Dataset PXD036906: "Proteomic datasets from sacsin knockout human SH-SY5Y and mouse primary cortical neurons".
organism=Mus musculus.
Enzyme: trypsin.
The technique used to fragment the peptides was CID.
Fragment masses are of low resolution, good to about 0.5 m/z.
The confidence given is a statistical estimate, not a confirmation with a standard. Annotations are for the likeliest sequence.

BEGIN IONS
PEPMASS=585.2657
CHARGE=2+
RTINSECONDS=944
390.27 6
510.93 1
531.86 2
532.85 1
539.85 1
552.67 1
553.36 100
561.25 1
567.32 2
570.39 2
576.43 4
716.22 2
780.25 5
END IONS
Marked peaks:
390.27,y3
780.25,b4
576.43,precursor-H2O++
ID: [+229.1629]-M[+15.9949]QC[+57.0215]DQSR
Confidence: 60%
Measured neutral mass: 1168.517 Da